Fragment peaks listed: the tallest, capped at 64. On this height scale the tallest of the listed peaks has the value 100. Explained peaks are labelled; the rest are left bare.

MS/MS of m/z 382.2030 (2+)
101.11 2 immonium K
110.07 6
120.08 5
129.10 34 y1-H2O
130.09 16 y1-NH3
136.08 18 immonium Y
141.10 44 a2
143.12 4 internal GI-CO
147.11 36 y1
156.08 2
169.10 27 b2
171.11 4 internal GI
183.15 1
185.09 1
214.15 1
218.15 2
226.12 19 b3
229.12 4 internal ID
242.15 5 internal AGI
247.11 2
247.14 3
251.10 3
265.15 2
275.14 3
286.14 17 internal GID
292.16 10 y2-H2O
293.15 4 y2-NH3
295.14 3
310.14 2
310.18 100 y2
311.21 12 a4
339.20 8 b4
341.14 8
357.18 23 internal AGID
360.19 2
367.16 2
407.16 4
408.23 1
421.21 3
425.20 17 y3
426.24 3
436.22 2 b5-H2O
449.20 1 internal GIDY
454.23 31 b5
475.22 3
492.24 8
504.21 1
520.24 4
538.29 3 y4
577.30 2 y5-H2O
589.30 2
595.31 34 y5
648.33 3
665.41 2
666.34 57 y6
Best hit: PAGIDYK [very high]
PTMs: none | Formula: C35H54N8O11 | Share of listed intensity explained: 87% | Cleavages seen: 6 of 6 | Cleavage: one end was not made by the enzyme

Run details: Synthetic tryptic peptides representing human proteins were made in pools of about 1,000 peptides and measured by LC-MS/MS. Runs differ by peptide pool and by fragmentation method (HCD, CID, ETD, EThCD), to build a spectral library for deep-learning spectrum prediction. Sample details: run type: standard; material: synthetic tryptic peptide pool. The measurements used Orbitrap Fusion ETD as the mass spectrometer and HCD for fragmentation. The sample consists of synthetic peptides.